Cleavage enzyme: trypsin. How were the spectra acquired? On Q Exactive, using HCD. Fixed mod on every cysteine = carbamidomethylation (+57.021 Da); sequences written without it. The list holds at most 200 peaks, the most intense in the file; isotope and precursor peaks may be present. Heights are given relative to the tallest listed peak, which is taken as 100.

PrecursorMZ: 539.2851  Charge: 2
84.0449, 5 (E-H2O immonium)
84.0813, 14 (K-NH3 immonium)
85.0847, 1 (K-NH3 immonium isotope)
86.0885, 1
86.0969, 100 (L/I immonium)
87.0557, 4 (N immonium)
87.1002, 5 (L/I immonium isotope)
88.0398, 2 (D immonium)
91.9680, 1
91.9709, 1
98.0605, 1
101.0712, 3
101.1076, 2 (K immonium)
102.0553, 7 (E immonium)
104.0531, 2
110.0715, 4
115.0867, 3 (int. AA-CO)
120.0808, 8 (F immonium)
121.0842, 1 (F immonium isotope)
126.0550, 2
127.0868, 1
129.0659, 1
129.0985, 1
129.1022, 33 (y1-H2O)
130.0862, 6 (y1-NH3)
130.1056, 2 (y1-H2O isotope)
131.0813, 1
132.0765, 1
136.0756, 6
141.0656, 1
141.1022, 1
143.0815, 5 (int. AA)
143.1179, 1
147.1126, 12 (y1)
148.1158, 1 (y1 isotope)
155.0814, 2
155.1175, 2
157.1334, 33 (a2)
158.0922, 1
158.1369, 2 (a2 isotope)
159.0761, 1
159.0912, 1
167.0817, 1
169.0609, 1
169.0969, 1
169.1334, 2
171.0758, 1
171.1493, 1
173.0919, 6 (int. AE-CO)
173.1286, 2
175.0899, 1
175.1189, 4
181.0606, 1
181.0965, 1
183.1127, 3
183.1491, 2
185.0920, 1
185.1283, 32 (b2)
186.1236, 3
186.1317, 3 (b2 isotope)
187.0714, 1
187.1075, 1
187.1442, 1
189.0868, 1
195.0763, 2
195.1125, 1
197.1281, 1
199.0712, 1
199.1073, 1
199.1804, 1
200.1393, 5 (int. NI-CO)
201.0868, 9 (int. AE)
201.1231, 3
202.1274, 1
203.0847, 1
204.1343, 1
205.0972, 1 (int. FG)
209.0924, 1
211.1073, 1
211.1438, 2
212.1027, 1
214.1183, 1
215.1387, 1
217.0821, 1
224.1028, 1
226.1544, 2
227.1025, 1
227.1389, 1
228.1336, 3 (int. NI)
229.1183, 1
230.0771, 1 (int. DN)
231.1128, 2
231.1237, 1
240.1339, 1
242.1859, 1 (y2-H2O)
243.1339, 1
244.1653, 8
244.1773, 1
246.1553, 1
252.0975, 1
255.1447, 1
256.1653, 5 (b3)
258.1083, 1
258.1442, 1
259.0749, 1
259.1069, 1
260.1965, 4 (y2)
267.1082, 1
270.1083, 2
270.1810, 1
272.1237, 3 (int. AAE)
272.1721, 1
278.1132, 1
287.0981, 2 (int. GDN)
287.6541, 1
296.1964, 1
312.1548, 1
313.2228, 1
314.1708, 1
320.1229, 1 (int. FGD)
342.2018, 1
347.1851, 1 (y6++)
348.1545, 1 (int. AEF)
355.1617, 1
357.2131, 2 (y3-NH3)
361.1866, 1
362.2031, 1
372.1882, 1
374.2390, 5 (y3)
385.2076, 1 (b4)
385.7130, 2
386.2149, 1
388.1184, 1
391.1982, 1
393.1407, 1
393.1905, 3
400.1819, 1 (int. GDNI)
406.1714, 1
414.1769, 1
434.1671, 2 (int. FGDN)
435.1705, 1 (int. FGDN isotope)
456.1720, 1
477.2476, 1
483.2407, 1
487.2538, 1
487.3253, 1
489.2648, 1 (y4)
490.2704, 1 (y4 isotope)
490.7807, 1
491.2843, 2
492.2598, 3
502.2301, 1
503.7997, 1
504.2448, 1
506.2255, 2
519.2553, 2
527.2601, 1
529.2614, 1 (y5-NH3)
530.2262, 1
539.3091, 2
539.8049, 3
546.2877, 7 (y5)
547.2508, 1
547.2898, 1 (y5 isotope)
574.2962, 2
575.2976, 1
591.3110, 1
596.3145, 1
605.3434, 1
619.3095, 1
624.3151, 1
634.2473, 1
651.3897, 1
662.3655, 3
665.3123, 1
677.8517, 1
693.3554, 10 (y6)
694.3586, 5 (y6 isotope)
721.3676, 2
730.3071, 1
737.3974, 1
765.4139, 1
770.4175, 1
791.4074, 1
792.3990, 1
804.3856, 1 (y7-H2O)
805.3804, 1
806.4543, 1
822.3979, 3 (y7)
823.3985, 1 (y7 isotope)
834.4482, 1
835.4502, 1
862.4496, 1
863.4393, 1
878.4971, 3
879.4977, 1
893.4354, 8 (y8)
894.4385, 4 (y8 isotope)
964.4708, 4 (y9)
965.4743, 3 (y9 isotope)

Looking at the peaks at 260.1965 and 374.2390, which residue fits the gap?
The interval measures 114.0425 and matches asparagine (N), residue mass 114.0429.

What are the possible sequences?
IAAEFGDNIK
Estimated confidence: almost certain